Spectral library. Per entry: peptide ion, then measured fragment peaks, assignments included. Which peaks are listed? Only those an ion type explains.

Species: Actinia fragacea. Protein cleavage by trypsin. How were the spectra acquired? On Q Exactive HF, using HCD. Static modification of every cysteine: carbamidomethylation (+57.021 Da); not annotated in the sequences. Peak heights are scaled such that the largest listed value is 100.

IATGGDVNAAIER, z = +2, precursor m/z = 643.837
102.055 26 E immonium
157.133 66 a2+
159.076 27 TG internal
175.118 50 y1+
185.128 76 b2+
216.097 15 TGG internal
304.161 15 y2+
331.123 30 TGGD internal
417.246 12 y3+
488.280 37 y4+
559.316 31 y5+
578.287 32 y12-H2O++
673.360 87 y6+
772.426 52 y7+
887.454 19 y8+
944.480 44 y9+
1001.498 97 y10+
1102.543 100 y11+
1173.585 44 y12+
Confidence: 99%

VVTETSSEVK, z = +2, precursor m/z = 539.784
102.055 7 E immonium
129.102 26 y1-H2O+
130.086 5 y1-NH3+
147.112 12 y1+
171.148 100 a2+
199.143 35 b2+
246.180 12 y2+
431.710 6 y8-H2O++
462.253 7 y4+
549.283 10 y5+
650.332 34 y6+
779.378 20 y7+
862.409 7 y8-H2O+
880.421 97 y8+
979.487 8 y9+
Confidence: 99%

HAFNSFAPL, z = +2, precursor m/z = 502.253
110.071 16 H immonium
120.081 32 F immonium
141.102 2 AP-CO internal
169.096 3 AP internal
181.108 5 a2+
209.102 21 b2+
229.154 100 y2+
270.122 2 b5-H2O++
300.190 3 y3+
338.160 6 b3-H2O+
356.170 6 b3+
470.212 4 b4+
539.234 7 b5-H2O+
557.244 11 b5+
676.314 4 a6+
686.303 8 b6-H2O+
704.312 9 b6+
747.351 8 a7+
757.336 3 b7-H2O+
775.349 11 b7+
Confidence: 99%

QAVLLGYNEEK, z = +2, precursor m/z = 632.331
129.102 52 y1-H2O+
130.086 22 y1-NH3+
136.075 32 Y immonium
147.112 39 y1+
172.107 26 a2+
182.092 46 b2-H2O+
200.102 46 b2+
244.091 19 NE internal
258.145 25 y2-H2O+
281.159 16 b3-H2O+
282.143 12 b3-NH3+
299.170 34 b3+
394.242 20 b4-H2O+
395.226 16 b4-NH3+
418.197 15 y7-NH3++
519.237 17 y4+
739.320 100 y6+
852.405 75 y7+
965.483 44 y8+
1064.551 35 y9+
Confidence: 99%

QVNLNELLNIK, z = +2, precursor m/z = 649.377
102.055 47 E immonium
129.102 66 y1-H2O+
130.086 35 y1-NH3+
147.112 56 y1+
200.139 100 a2+
211.106 27 b2-NH3+
228.133 48 b2+
260.196 23 y2+
325.149 54 b3-NH3+
374.238 39 y3+
487.321 35 y4+
640.368 57 precursor-H2O++
793.418 30 b7-H2O+
843.486 67 y7+
956.575 21 y8+
1070.618 37 y9+
1071.616 44 y9+ isotope
Confidence: 99%